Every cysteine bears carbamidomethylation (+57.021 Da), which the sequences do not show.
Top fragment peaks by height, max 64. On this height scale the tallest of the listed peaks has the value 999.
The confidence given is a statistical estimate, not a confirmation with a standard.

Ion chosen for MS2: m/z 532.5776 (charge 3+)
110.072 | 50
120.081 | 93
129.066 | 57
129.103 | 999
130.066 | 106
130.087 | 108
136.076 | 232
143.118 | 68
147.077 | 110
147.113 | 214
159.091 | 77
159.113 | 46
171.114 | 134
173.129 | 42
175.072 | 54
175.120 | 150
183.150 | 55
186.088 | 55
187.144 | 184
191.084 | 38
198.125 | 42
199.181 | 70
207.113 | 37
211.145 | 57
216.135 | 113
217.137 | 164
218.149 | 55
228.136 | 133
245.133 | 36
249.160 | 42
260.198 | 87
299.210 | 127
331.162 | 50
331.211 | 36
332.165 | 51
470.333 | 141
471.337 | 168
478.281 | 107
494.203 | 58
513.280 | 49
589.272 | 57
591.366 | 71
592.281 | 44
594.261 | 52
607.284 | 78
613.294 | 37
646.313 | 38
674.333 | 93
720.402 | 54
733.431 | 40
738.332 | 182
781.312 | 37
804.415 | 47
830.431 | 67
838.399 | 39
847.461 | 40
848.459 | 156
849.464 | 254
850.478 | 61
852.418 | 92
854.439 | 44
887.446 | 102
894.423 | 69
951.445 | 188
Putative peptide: SSMLYCIQHEEAK - probable
Modifications: only the fixed ones; Precursor error: -0.6 ppm; Matched intensity: 30%; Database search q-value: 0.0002; Measured neutral mass: 1594.711 Da; Residues whose order the peaks leave open: M3-L4, Y5-C6, I7-Q8, H9-E11
Fragment annotation: 147.113 (y_1), 218.149 (y_2), 613.294 (y_5), 854.439 (y_7), 589.272 (y_9++), 175.072 (b_2), 129.103 (y_1-H2O), 130.087 (y_1-NH3), 147.077 (a_2), 110.072 (imm H), 136.076 (imm Y)
Looks chimeric with: IGGVMIM[Oxidation]GDR [z=2] - 171.114 (b_2), 175.120 (y_1), 228.136 (b_3), 494.203 (y_4), 607.284 (y_5), 738.332 (y_6), 894.423 (y_8), 951.445 (y_9)

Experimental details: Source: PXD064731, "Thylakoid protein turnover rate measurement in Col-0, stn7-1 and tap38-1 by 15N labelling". Source species: Arabidopsis thaliana. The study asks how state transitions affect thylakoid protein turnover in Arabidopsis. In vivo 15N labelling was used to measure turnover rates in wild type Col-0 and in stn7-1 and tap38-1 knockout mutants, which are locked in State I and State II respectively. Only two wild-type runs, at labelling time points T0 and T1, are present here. Thylakoid proteins reduced (TCEP), alkylated (iodoacetamide), trypsin in-solution digest, C18 desalting; nano-LC (Ultimate 3000, PepMap C18) on Orbitrap Exploris 240 with a long acetonitrile gradient; 15N metabolic labelling for turnover. Recorded for this sample: strain: Col-0; genotype: wild type; treatment: 15N metabolic labelling. Peptides were generated by digestion with trypsin. The measurements used Orbitrap Exploris 240 as the mass spectrometer and HCD for fragmentation.